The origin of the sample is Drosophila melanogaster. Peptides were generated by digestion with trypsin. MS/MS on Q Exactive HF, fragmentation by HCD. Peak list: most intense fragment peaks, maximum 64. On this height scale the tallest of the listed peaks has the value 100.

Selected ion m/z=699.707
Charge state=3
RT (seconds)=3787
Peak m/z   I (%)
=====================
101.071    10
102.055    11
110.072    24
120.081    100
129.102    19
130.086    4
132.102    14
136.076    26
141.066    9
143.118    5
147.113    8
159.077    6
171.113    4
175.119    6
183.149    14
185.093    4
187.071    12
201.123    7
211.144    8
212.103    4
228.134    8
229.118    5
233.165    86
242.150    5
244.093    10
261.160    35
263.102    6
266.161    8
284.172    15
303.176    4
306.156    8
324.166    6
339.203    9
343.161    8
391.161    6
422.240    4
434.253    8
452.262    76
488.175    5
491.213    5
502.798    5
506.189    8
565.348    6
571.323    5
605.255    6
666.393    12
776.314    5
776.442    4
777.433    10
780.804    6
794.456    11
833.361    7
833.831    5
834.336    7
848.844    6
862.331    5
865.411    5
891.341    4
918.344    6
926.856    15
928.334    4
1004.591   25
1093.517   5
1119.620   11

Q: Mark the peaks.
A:
immonium Q: 101.071
immonium E: 102.055
immonium H: 110.072
immonium F: 120.081
y1-H2O: 129.102
y1-NH3: 130.086
y1: 147.113
internal GE-CO: 159.077
internal PI-CO: 183.149
internal GE: 187.071
internal DI-CO: 201.123
internal PI: 211.144
internal DI: 229.118
a2: 233.165
internal IQ: 242.150
internal GGE: 244.093
b2: 261.160
internal FD: 263.102
y2-H2O: 266.161
y2: 284.172
internal PAH: 306.156
internal PIQ: 339.203
internal VGGE: 343.161
internal GGEF: 391.161
y4-H2O: 434.253
y4: 452.262
internal FDID: 491.213
y9^2: 502.798
y5: 565.348
y6: 666.393
y7-H2O: 776.442
y7-NH3: 777.433
y7: 794.456
b8: 865.411
y9: 1004.591
b10: 1093.517
y10: 1119.620

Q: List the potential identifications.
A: {"FIVGGEFDIDPIQTIPAHK": "99%"}

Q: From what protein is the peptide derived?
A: Lute, isoform D (lute, A0A0B4KGU2), residues 216 to 234.

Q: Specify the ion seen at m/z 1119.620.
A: The signal at m/z 1119.620 is annotated y10: the last 10 residues (DPIQTIPAHK), charge 1+.